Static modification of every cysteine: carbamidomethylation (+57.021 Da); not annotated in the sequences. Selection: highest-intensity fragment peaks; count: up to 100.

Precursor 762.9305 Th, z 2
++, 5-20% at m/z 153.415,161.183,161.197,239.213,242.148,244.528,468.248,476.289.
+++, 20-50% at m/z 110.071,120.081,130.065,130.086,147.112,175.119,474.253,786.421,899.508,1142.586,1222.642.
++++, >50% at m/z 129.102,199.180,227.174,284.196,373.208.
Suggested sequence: LLGVNEIQLATPEK (prob. 99%)
PTMs: none
Molecular formula: C68H117N17O22
Calculated mass: 1523.8559 Da
Matched intensity: 69%
Cleavages seen: 8 of 13
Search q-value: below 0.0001
Protein match: Proline--tRNA ligase (proS, A0A0K2GAC6)
Location: 308-321
Observed mass: 1523.846 Da
Order not shown by the fragments: N5-E6, Q8-A10, P12-E13
Fragment annotation: 199.180 = a2, 227.174 = b2, 373.208 = y3, 129.102 = y1-18, 284.196 = b3, 1142.586 = y10, 474.253 = y4, 147.112 = y1, 899.508 = y8, 786.421 = y7, 130.086 = y1-17, 242.148 = internal IQ

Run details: This one is from Nitrospira moscoviensis. Experimental condition: run type: fraction series; strain: M-1; genome: NZ_CP011801.1; material: cells; medium: NOB mineral salts medium with nitrite; setting: membrane bioreactor, steady state; extract: soluble protein fraction, high pH reversed-phase fractionated; fraction: high pH fraction 8. Cleaved with trypsin. Mass spectrometer used: Q Exactive.